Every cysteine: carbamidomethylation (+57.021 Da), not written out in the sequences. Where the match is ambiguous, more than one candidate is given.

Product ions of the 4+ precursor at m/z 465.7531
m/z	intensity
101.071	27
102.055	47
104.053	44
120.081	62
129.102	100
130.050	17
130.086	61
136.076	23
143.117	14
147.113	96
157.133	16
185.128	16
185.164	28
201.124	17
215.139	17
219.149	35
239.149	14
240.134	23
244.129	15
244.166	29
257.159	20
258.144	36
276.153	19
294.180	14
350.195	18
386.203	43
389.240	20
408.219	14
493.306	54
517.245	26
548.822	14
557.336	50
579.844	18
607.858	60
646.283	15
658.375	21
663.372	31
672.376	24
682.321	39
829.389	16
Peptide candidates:
1. KQEMETQVRVLELEK, probability 0.99
Modified residues: none; Formula: C79H138N22O27S; Calculated monoisotopic mass: 1858.9822 Da; Mass error: +0.6 ppm; Bond coverage: 9 of 14; Source protein: Huntingtin-interacting protein 1-related protein (HIP1R, O75146); Taxon: Homo sapiens; Neutral mass: 1858.983 Da; Residues whose order the peaks leave open: K1-Q2, V8-E12
Explained peaks: imm(Q) = 101.071; imm(E) = 102.055; imm(M) = 104.053; b2-H2O++ = 120.081; y1-H2O+ = 129.102; y1-NH3+ = 130.086; y1+ = 147.113; b2-H2O+ = 239.149; b2-NH3+ = 240.134; b2+ = 257.159; y2-H2O+ = 258.144; y2+ = 276.153; b3+ = 386.203; y3+ = 389.240; y8++ = 493.306; b4+ = 517.245; y9-NH3++ = 548.822; y9++ = 557.336; y10++ = 607.858; b5+ = 646.283; y11-H2O++ = 663.372; y11++ = 672.376

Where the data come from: Sample species: Homo sapiens. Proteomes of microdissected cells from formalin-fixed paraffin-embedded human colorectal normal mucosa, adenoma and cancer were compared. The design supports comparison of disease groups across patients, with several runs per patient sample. Recorded for this sample: material: colorectal tissue, microdissected cells (FFPE); clinical group: adenoma. The sample was digested using trypsin. The spectra were recorded with HCD fragmentation.